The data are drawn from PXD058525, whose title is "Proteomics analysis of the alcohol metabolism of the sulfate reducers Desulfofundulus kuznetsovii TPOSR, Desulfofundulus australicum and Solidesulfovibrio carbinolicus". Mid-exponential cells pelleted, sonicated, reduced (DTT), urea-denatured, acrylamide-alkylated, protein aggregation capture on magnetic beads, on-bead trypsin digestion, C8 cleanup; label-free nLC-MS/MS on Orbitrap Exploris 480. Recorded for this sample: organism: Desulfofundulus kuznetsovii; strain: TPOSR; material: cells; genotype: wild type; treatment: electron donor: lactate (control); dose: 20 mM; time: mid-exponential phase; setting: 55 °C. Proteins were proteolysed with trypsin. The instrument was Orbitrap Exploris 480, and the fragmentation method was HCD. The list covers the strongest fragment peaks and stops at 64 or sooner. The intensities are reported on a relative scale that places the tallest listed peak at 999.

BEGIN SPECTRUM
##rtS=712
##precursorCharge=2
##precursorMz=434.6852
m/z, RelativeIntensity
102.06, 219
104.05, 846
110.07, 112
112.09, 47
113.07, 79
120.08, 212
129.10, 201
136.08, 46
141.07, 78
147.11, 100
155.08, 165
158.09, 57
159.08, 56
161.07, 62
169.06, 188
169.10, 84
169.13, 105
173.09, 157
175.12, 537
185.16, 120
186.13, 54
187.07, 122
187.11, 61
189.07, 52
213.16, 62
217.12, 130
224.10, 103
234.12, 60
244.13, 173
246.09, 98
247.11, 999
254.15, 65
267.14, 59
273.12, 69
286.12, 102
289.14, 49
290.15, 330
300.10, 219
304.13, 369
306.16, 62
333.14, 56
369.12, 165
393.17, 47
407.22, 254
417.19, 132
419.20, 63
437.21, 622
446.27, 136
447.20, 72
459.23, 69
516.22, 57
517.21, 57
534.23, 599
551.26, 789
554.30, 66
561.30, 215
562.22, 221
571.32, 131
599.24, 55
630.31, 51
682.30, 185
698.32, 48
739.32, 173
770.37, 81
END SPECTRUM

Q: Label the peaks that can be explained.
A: imm(M) 104.05, y4 551.26, y3 437.21, y4-NH3 534.23, y1 175.12, y2 290.15, a1 102.06, b3-H2O 300.10, imm(F) 120.08, b2-H2O 169.06, y5 682.30, y6 739.32, b2 187.07, int MN 246.09, y2-NH3 273.12, y3-H2O 419.20, int GM-CO 161.07, y1-NH3 158.09, a2 159.08, y5-NH3 2+ 333.14, int GM 189.07, imm(R-NH3) 112.09

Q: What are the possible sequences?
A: {"EGMNFDR": "confident, 99%"}

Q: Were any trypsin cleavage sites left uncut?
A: Count: 0.

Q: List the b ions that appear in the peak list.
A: b2.

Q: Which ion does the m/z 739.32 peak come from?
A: At m/z 739.32 the ion is y6, which denotes the last 6 residues (GMNFDR), charge 1+.